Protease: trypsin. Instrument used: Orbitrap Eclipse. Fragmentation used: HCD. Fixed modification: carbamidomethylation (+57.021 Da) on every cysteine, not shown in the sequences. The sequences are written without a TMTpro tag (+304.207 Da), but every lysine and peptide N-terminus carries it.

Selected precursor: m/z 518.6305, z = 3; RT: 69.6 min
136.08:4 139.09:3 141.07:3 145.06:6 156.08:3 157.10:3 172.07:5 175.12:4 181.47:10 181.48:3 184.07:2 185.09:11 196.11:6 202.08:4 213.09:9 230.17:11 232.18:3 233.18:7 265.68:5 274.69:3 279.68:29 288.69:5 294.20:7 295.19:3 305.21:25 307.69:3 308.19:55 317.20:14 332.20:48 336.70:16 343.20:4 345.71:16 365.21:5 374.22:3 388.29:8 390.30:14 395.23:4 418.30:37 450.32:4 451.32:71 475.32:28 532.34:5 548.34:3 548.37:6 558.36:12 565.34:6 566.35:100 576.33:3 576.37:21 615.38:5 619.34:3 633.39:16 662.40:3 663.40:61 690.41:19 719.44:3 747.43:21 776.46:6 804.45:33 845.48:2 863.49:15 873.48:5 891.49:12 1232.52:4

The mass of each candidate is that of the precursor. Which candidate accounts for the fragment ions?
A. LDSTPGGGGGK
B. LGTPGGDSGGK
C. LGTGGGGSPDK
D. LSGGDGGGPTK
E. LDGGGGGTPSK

It's C: LGTGGGGSPDK.

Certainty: 99%
Peak annotations: 566.35 y2 | 451.32 y1 | 663.40 y3 | 332.20 y3++ | 418.30 b1 | 804.45 b7 | 475.32 b2 | 305.21 cleaved tag | 576.37 b3 | 747.43 b6 | 690.41 b5 | 633.39 b4 | 863.49 a8 | 390.30 a1 | 558.36 b3-H2O | 891.49 b8 | 185.09 internal-SP | 213.09 internal-PD | 145.06 internal-GS | 776.46 a7 | 548.37 a3 | 615.38 b4-H2O | 172.07 internal-GGG | 873.48 b8-H2O | 202.08 internal-GGS | 395.23 y5-H2O++ | 157.10 internal-SP-CO | 548.34 y2-H2O | 719.44 a6 | 184.07 internal-GGS-H2O